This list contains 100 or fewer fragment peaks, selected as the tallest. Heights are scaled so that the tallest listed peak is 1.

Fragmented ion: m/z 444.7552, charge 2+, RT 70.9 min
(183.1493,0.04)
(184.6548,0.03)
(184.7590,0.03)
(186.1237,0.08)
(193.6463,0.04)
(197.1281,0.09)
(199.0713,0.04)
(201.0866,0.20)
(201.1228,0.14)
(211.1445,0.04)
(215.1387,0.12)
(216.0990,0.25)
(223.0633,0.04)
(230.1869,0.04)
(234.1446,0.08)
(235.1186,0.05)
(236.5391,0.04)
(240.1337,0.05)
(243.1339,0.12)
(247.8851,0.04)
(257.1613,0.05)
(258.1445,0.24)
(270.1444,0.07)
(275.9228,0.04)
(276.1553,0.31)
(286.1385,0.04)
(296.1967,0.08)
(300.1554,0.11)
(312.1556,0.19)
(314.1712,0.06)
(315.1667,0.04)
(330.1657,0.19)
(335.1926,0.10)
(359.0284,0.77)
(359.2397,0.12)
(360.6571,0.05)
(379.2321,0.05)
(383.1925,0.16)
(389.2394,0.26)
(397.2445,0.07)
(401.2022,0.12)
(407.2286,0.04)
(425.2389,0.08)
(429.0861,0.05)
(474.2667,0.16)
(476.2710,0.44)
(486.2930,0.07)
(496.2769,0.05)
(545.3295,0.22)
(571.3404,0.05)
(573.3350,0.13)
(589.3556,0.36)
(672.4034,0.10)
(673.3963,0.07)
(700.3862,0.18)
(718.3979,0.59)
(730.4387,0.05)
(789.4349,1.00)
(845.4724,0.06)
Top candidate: VAELSLEK (prob. 99%)
Calculated monoisotopic mass: 887.4964 Da
Intensity explained: 56%
Backbone bonds with an ion: 6 of 7
Organism: Chlorobaculum tepidum
Stretches of unproven order: E7-K8
Ion assignments:
276.1553  y2
389.2394  y3
476.2710  y4
589.3556  y5
718.3979  y6
789.4349  y7
300.1554  b3
258.1445  y2-H2O
571.3404  y5-H2O
700.3862  y6-H2O
201.0866  AE internal
201.1228  LS internal
215.1387  EL-CO internal
243.1339  EL internal
312.1556  ELS-H2O internal
314.1712  AEL internal
330.1657  ELS internal
401.2022  AELS internal

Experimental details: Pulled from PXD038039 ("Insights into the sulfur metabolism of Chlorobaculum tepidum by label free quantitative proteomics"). Sample organism: Chlorobaculum tepidum TLS. The sample: material: whole cell lysate; time: 20 hours post incubation. Enzyme: trypsin. The experiment used HCD for fragmentation.